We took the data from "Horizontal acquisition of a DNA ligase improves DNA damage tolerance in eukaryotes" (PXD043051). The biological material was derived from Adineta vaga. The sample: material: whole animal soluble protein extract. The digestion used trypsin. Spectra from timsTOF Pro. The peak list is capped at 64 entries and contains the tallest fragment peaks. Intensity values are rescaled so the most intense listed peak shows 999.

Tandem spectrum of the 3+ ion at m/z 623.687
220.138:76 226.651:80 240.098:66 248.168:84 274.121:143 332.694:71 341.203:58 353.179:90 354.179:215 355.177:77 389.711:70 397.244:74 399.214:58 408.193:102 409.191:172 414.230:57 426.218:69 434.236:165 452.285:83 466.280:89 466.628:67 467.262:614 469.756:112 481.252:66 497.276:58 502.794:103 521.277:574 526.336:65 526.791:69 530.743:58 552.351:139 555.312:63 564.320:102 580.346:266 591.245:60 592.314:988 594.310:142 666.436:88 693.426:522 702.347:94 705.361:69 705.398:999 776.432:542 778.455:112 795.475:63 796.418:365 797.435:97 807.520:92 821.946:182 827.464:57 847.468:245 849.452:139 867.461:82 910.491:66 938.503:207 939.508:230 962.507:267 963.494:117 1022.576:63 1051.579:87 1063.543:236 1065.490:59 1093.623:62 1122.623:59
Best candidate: LIPQQLITDAALALC[Carbamidomethyl]TK [very high]
Mods: carbamidomethylation on C15
Backbone bonds with an ion: 12 of 16
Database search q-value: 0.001
Observed mass: 1868.039 Da
Cleavage: one end was not made by the enzyme
Fragment ions: LC[Carbamidomethyl] internal = 274.121, PQQ internal = 354.179, y3 = 408.193, b4 = 452.285, IPQQ internal = 467.262, y4 = 521.277, a5 = 552.351, b5 = 580.346, y5 = 592.314, b6 = 693.426, y6 = 705.398, y7 = 776.432, y15++ = 821.946, y8 = 847.468, y9 = 962.507, b9 = 1022.576, y10 = 1063.543, b10 = 1093.623